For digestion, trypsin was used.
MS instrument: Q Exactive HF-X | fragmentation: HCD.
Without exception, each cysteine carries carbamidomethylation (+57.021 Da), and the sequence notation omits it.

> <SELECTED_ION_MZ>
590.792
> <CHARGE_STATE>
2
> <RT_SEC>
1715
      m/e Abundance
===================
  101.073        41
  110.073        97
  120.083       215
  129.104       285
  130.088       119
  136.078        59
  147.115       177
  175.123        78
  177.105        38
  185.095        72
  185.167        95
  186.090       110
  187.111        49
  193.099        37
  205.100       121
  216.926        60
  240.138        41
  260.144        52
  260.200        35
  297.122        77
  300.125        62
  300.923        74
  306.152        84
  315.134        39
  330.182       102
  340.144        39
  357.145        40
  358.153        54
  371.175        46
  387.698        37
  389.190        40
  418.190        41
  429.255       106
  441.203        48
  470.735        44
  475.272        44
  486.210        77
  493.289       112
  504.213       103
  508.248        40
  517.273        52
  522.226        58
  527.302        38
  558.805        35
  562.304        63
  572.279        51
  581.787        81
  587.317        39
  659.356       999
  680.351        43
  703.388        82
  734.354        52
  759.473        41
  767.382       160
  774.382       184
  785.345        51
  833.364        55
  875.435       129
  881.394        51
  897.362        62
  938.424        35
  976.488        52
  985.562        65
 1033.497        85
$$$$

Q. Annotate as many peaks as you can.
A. y1 +R 175.123, y4 +ATQ 475.272, y5 +S 562.304, y6 +P 659.356, y6^2+ 330.182, y7 +D 774.382, y7^2+ 387.698, y8 +T 875.435, y9 +T 976.488, y10 +G 1033.497, b2 +FG 205.100, b3 +T 306.152, b5 +TD 522.226, y10-18^2+ 508.248, b4-18 389.190, b5-18 504.213, a2 177.105, p-18^2+ 581.787, internal-PS 185.095, internal-DPS 300.125, Imm-Q 101.073, Imm-F 120.083

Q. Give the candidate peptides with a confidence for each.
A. FGTTDPSATQR [99%]

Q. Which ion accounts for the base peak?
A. The identity of the m/z 659.356 peak is y6: the last 6 residues (PSATQR), charge 1+.

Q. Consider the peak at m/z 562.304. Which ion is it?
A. m/z 562.304, ion y5, the last 5 residues (SATQR), charge 1+.

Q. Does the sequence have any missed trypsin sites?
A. It has none.

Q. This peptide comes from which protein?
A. Putative hemin transport system permease protein HrtB (RAK27_12805, A0AAW9K1C8, Carnobacterium maltaromaticum), residues 186 to 196.